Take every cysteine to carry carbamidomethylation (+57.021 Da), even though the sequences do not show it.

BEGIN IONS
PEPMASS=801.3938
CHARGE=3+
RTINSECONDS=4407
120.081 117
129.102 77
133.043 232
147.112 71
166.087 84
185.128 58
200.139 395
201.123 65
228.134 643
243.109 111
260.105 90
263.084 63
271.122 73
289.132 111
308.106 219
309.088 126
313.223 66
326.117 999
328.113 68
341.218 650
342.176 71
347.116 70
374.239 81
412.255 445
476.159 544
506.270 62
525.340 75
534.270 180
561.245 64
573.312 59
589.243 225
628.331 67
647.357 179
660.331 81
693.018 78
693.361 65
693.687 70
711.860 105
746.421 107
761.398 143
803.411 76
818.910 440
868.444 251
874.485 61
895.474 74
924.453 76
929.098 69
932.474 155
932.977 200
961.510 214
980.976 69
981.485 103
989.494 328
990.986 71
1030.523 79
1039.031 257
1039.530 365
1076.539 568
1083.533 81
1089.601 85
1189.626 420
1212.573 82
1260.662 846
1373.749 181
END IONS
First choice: CKPVNTFVHEPLVDVQNVCF
Est. probability: 99%
Modified residues: only the fixed ones; Chemical formula: C107H164N28O31S2; Monoisotopic mass: 2401.1559 Da; Mass error: +1.5 ppm; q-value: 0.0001; Protein match: Ribonuclease pancreatic (RNASE1, P07998); Organism: Homo sapiens; Precursor neutral mass: 2401.160 Da; Termini: one end was not made by the enzyme; Order not shown by the fragments: C1-K2, P3-H9, P11-L12
Assignments: 120.081 is imm F, 133.043 is a1, 166.087 is y1, 271.122 is b2-H2O, 289.132 is b2, 308.106 is y2-H2O, 326.117 is y2, 342.176 is internal VQN, 711.860 is b12²⁺, 761.398 is b13²⁺, 818.910 is b14²⁺, 868.444 is b15²⁺, 932.474 is b16²⁺, 932.977 is b16²⁺ isotope, 980.976 is b17-NH3²⁺, 981.485 is b17-NH3²⁺ isotope, 989.494 is b17²⁺, 1030.523 is b18-NH3²⁺, 1039.031 is b18²⁺, 1039.530 is b18²⁺ isotope, 1083.533 is b9, 1212.573 is b10

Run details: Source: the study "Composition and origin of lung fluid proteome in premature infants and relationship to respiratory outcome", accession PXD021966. The sample was obtained from Homo sapiens. Peptides were generated by digestion with trypsin. These are HCD spectra acquired on Q Exactive.